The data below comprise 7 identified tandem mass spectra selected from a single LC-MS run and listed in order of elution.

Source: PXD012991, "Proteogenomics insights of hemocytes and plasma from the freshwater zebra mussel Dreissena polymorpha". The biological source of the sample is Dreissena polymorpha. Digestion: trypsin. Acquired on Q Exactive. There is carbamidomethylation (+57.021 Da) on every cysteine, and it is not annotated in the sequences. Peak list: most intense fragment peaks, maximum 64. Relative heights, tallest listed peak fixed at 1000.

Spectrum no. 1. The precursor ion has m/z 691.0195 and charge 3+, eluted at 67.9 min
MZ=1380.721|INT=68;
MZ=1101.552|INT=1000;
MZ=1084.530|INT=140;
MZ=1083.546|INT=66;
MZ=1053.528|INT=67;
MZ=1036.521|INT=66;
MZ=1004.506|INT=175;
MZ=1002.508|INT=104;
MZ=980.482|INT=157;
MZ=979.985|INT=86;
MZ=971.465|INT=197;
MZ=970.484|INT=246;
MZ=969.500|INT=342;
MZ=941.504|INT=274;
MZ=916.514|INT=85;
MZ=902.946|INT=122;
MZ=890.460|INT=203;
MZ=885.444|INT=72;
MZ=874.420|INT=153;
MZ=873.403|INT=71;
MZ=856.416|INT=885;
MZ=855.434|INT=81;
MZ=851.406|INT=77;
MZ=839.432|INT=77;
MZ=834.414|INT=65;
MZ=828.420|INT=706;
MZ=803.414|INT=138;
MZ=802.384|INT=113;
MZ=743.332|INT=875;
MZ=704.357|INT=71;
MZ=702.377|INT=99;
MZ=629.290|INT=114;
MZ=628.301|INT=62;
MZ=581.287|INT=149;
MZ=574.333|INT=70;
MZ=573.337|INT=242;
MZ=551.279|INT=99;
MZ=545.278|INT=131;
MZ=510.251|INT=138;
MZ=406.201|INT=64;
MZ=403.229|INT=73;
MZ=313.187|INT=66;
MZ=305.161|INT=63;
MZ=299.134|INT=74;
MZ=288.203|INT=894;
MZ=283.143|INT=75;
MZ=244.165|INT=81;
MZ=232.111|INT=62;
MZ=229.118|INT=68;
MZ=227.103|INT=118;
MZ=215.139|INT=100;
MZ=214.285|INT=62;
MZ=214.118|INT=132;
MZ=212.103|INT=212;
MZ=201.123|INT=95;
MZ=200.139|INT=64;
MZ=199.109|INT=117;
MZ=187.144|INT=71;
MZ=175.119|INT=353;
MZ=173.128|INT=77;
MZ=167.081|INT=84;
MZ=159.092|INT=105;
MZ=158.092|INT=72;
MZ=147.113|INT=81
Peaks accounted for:
175.119,y1 +R
288.203,y2 +L
403.229,y3 +D
573.337,y5 +GI
702.377,y6 +E
890.460,y8 +ST
1004.506,y9 +N
1101.552,y10 +P
551.279,y10^2
229.118,b2 +DL
629.290,b5 +RDE
743.332,b6 +N
856.416,b7 +I
969.500,b8 +I
834.414,b15^2
158.092,y1-17
1083.546,y10-18
1084.530,y10-17
201.123,a2
828.420,a7
941.504,a8
212.103,int(PN)
299.134,int(PNS)
Proposed sequence: DLRDENIIPNSTEGIDLR as its M+1 isotope, 0.99
Chemical formula: C86H144N26O33
Explained intensity: 64%
Backbone bonds with an ion: 12 of 17
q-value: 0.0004
Observed mass: 2070.037 Da (M+1 peak)

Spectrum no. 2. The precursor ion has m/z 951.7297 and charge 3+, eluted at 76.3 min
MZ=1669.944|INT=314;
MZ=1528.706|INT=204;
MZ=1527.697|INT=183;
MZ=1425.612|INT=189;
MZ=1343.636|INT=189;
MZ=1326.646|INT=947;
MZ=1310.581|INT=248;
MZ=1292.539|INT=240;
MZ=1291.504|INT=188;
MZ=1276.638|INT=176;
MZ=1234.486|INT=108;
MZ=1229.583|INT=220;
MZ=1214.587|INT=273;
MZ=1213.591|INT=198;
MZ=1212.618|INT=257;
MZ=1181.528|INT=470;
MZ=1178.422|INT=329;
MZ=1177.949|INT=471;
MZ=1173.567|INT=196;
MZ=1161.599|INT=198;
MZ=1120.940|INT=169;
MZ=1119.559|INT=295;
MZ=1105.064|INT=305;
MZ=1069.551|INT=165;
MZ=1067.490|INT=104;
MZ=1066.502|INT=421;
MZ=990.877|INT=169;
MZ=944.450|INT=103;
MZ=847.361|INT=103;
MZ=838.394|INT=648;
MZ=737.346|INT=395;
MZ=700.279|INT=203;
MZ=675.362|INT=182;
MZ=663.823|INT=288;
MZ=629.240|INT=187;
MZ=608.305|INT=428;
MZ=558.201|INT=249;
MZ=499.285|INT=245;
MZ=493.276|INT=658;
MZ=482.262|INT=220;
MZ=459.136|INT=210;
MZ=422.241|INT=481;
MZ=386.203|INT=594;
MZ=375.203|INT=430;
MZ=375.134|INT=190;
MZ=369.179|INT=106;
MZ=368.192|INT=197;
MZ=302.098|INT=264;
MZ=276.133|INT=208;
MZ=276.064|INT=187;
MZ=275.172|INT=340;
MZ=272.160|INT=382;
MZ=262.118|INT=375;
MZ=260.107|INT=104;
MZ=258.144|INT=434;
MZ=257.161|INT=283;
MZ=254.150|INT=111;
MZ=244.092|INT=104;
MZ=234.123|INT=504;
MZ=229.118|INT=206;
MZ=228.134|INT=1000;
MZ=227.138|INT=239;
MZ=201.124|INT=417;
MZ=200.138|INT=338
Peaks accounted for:
275.172,y2 +QK
422.241,y3 +F
493.276,y4 +A
608.305,y5 +D
737.346,y6 +E
369.179,y6^2
838.394,y7 +T
1066.502,y9 +DL
1181.528,y10 +D
1310.581,y11 +E
990.877,y16^2
1177.949,y19^2 +DCV
1234.486,y20^2 +I
1291.504,y21^2 +N
272.160,b3 +SAL
386.203,b4 +N
499.285,b5 +I
1292.539,b11
257.161,y2-18
258.144,y2-17
254.150,b3-18
368.192,b4-18
482.262,b5-17
200.138,int(LN-28)
201.124,int(ID-28)
228.134,int(LN)
229.118,int(ID)
260.107,int(CV)
276.064,int(DC)
276.133,int(FQ)
375.134,int(DCV)
Proposed sequence: SALNIDCVMQCNDEDDLTEDAFQK with a sodium ion in place of a proton (+21.982 Da); the site is not settled, 0.90
From protein: ADF-H domain-containing protein (DPMN_093834, A0A9D4R1D6)
Observed mass: 2852.167 Da

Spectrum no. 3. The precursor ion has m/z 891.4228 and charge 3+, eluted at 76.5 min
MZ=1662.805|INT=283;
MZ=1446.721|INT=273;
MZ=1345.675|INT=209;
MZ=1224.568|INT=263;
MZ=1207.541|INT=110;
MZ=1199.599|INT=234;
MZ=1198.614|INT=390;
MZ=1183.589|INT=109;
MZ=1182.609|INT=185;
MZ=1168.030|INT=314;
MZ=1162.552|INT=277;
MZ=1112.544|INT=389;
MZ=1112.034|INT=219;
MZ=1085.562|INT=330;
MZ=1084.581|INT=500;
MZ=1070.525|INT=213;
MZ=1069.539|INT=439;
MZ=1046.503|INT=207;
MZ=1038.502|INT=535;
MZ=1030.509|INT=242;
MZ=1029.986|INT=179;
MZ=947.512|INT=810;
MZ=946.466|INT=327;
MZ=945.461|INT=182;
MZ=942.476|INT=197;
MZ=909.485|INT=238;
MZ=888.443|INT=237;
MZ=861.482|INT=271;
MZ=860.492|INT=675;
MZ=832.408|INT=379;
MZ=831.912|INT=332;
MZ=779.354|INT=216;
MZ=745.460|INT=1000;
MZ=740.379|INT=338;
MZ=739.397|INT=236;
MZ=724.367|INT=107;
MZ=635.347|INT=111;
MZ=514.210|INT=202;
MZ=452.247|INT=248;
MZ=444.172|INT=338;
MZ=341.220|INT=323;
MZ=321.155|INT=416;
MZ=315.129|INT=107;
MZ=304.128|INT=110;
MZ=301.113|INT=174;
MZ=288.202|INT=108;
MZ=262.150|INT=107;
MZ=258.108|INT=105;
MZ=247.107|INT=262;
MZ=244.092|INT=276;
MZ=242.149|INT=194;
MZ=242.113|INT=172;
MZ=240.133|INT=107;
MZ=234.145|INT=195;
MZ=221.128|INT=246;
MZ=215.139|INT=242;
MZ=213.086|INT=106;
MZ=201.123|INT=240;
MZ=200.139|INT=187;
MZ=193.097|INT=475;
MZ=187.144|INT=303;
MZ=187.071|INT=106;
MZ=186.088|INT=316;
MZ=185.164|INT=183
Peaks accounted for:
262.150,y2 +SR
745.460,y7
860.492,y8 +N(+0.98)
947.512,y9 +S
1084.581,y10 +H
1198.614,y11 +N
1345.675,y12 +F
1446.721,y13 +T
1662.805,y15 +SE
831.912,y15^2
888.443,y16^2 +I
1038.502,y19^2 +GQD
1112.034,y20^2 +F
1162.552,y21^2 +T
186.088,b3 +GAG
1029.986,y19-17^2
301.113,int(GQD)
832.408,y15^2+i
1112.544,y20^2+i
Proposed sequence: GAGYTFGQDISETFNHSN(+0.98)GLTLVSR, 0.99
Chemical formula: C116H174N32O41
Explained intensity: 42%
Backbone bonds with an ion: 14 of 24
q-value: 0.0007
Observed mass: 2671.247 Da

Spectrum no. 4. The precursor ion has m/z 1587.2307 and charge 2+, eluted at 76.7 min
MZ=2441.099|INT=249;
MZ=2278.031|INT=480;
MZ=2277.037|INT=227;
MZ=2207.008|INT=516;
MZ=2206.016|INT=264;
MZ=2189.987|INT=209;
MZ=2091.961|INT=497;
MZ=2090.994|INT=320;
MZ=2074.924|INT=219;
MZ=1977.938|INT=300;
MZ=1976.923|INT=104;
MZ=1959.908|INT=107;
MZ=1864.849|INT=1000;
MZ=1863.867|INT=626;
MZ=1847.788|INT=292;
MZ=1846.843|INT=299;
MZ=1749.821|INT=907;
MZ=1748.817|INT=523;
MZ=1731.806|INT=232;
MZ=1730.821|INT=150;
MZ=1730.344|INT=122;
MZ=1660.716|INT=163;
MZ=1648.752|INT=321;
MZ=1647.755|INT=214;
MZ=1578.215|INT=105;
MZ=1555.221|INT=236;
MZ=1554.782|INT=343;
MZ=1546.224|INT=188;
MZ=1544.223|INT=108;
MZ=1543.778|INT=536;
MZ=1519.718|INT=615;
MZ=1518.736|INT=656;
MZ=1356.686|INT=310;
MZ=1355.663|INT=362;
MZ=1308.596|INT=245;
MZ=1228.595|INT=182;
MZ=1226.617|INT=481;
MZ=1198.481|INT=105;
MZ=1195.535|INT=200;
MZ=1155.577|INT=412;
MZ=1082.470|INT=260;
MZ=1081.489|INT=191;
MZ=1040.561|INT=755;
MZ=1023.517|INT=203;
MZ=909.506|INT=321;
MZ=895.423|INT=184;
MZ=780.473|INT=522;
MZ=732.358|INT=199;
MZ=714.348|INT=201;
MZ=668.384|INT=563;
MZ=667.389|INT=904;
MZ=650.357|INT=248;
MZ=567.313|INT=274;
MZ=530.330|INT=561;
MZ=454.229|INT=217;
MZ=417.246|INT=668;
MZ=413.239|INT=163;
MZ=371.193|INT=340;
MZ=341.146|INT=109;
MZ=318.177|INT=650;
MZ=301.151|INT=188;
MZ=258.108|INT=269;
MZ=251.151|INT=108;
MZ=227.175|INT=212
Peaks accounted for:
318.177,y3 +NGK
417.246,y4 +V
530.330,y5 +L
667.389,y6 +H
780.473,y7 +L
909.506,y8 +E
1040.561,y9 +M
1155.577,y10 +D
1226.617,y11 +A
1355.663,y12 +E
1518.736,y13 +Y
1647.755,y14 +E
1748.817,y15 +T
1863.867,y16 +D
1976.923,y17 +I
2090.994,y18 +N
2206.016,y19 +D
2277.037,y20 +A
227.175,b2 +IL
413.239,b4 +GE
732.358,b7 +ATM(+15.99)
895.423,b8 +Y
1081.489,b10 +AD
1195.535,b11 +N
1308.596,b12 +I
301.151,y3-17
650.357,y6-17
1023.517,y9-17
1730.821,y15-18
1731.806,y15-17
1846.843,y16-17
1959.908,y17-17
567.313,b6-18
714.348,b7-18
251.151,int(LH)
258.108,int(GEA)
371.193,int(LGEA)
1648.752,y14+i
1749.821,y15+i
1977.938,y17+i
2207.008,y19+i
2278.031,y20+i
Proposed sequence: ILGEATM(+15.99)YADNIDTEYEADMELHLVNGK as its M+2 isotope, 0.98
Chemical formula: C136H211N33O50S2
Explained intensity: 70%
Backbone bonds with an ion: 21 of 27
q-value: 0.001
Observed mass: 3172.447 Da (M+2 peak)

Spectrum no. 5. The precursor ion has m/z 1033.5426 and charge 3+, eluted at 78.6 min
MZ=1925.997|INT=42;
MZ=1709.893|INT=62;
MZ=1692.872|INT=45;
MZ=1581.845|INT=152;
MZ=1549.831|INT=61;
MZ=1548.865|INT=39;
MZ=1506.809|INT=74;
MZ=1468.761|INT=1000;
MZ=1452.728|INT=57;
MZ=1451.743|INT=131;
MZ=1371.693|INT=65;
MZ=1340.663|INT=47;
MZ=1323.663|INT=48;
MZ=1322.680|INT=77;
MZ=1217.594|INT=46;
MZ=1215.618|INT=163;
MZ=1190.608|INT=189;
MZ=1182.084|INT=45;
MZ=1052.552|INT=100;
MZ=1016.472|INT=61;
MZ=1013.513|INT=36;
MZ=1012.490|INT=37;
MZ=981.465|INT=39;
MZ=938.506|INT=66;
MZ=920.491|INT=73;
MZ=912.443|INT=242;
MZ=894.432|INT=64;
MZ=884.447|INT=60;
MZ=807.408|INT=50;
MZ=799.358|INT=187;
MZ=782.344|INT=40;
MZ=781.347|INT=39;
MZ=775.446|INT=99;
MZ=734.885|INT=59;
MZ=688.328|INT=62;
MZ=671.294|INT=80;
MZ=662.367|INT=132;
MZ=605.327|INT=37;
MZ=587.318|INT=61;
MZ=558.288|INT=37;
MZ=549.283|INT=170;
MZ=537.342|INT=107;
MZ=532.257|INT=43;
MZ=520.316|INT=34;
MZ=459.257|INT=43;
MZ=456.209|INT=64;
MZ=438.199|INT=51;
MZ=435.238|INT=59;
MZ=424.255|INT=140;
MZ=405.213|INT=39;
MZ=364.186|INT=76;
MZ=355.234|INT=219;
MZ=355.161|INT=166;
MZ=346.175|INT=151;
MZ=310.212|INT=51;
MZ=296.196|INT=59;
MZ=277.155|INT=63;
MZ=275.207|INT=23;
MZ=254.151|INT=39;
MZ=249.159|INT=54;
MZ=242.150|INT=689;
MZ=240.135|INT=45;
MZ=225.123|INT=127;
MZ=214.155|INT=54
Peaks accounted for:
275.207,y2 +KK
435.238,y3 +C
549.283,y4 +N
662.367,y5 +I
775.446,y6 +L
938.506,y7 +Y
1052.552,y8 +N
1215.618,y9 +Y
1371.693,y11 +GV
1468.761,y12 +P
734.885,y12^2
1581.845,y13 +L
1709.893,y14 +Q
1013.513,y17^2 +TSQ
1190.608,y21^2
242.150,b2 +LQ
355.234,b3 +L
605.327,b5 +YS
532.257,y4-17
1451.743,y12-17
1692.872,y14-17
1182.084,y21-17^2
225.123,b2-17
587.318,b5-18
214.155,a2
240.135,int(PAA)
249.159,int(LY-28)
254.151,int(PGV)
277.155,int(LY)
346.175,int(LYS-18)
355.161,int(PAAD)
364.186,int(LYS)
405.213,int(QLY)
456.209,int(PAADT)
Proposed sequence: LQLYSIPAADTSQQLPGVYNYLINCKK as its M+1 isotope, 0.98
Chemical formula: C140H221N35O42S
Explained intensity: 69%
Backbone bonds with an ion: 17 of 26
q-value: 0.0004
From protein: Transglutaminase-like domain-containing protein (DPMN_165243, A0A9D4EVQ6)
Observed mass: 3097.606 Da (M+1 peak)

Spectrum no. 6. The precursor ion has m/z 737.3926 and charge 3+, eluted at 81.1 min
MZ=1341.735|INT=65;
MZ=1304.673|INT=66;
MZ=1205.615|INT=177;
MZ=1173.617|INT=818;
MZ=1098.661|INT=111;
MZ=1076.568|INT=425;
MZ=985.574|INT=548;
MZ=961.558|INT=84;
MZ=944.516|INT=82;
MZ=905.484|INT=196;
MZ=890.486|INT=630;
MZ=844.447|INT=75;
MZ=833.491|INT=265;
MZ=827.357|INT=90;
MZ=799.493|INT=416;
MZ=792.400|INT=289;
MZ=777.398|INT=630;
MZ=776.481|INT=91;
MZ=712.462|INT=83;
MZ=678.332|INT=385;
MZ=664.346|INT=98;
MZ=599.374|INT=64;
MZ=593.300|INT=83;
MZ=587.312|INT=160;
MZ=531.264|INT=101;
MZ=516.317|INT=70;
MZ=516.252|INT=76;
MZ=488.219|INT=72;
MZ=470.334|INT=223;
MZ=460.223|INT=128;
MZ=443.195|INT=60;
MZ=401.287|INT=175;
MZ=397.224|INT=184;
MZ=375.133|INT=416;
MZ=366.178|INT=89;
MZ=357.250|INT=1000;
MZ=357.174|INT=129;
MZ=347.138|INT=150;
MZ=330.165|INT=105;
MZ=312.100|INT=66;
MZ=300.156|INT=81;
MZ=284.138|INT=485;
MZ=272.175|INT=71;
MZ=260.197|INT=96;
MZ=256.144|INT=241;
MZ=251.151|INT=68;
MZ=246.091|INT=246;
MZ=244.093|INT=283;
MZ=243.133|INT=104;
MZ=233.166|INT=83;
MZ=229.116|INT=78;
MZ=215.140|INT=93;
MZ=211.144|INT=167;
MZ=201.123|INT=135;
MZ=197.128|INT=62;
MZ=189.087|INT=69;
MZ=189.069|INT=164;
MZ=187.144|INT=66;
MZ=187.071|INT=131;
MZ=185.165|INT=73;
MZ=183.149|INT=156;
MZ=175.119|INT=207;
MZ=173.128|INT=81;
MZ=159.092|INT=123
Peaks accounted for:
175.119,y1 +R
401.287,y3 +LL
516.317,y4 +D
776.481,y6 +FL
833.491,y7 +G
961.558,y8 +Q
1076.568,y9 +D
1205.615,y10 +E
1304.673,y11 +V
251.151,b2 +LH
366.178,b3 +D
593.300,b5 +IN
664.346,b6 +A
792.400,b7 +Q
905.484,b8 +L
944.516,y8-17
Proposed sequence: LHDINAQLVEDQGFLDLLR as its M+1 isotope, 0.99
Chemical formula: C98H157N27O31
Explained intensity: 20%
Backbone bonds with an ion: 14 of 18
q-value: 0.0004
From protein: Clathrin/coatomer adaptor adaptin-like N-terminal domain-containing protein (DPMN_007527, A0A9D4MTF9)
Observed mass: 2209.156 Da (M+1 peak)

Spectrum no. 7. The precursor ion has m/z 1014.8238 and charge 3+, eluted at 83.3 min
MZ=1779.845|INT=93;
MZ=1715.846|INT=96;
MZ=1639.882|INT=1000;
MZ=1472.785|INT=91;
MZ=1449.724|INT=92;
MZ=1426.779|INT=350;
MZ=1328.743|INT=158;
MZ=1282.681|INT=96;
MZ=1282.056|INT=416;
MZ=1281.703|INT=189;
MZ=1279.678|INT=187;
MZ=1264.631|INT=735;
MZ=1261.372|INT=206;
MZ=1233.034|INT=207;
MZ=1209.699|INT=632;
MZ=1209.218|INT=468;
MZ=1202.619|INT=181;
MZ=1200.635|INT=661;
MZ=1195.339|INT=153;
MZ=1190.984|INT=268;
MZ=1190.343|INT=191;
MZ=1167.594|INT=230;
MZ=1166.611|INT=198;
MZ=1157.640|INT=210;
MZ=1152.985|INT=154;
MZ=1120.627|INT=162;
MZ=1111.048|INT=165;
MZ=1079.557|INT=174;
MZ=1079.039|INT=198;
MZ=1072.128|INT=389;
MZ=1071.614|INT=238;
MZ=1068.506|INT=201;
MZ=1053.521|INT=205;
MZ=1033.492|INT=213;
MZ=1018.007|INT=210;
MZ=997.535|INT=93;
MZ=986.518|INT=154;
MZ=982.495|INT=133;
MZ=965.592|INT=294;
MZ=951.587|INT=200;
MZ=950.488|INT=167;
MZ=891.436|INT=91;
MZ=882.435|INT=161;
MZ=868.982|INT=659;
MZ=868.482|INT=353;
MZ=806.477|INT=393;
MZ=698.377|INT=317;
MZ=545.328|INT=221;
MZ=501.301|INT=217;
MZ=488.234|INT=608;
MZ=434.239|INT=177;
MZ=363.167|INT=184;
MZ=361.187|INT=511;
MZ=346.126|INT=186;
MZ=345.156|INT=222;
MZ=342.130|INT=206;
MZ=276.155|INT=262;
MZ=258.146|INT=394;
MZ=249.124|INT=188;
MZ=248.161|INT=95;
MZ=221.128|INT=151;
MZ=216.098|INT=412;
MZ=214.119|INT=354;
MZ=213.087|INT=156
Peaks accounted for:
248.161,y2 +TK
434.239,y3 +W
882.435,y7
1068.506,y9 +GE
1167.594,y10 +V
1264.631,y11 +P
1449.724,y13 +GK
1779.845,y17
982.495,y19^2 +AL
1018.007,y20^2 +A
1111.048,y21^2 +W
216.098,b2 +NT
363.167,b3 +F
950.488,y19-64^2
345.156,b3-18
Proposed sequence: NTFTEDLWAALGDASGKPVGEVM(+15.99)TTWTK as its M+1 isotope, 0.90
Chemical formula: C135H205N33O45S
Explained intensity: 19%
Backbone bonds with an ion: 13 of 27
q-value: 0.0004
From protein: Aminopeptidase (DPMN_188354, A0A9D4DQQ9)
Observed mass: 3041.450 Da (M+1 peak)